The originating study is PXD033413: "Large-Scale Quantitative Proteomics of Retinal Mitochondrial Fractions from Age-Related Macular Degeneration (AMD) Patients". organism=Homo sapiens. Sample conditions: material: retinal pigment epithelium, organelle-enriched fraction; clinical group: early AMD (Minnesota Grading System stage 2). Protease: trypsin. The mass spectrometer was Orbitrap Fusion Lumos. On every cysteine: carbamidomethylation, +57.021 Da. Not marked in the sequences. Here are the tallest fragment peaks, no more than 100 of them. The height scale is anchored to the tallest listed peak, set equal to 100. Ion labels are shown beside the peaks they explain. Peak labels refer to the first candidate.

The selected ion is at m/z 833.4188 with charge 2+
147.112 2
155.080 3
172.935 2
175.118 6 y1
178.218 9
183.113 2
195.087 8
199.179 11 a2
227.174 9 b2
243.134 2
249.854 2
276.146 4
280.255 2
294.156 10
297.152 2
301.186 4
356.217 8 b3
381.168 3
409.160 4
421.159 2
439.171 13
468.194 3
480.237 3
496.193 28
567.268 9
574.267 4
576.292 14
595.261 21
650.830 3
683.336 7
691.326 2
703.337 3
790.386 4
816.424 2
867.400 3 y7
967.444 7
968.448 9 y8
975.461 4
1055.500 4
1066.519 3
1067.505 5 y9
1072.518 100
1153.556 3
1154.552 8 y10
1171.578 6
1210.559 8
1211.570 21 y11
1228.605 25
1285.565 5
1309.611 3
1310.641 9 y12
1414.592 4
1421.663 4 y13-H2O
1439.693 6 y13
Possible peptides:
* LLEVGSVTYQ[Deamidated]EEAAR [85%]
PTMs: deamidation on Q10; Molecular formula: C72H116N18O27; Theoretical neutral mass: 1664.8257 Da; Error: -1.6 ppm; Intensity explained: 22%; Backbone bonds with an ion: 8 of 14; Measured neutral mass: 1664.823 Da; Residues the ladder does not order: Y9-A14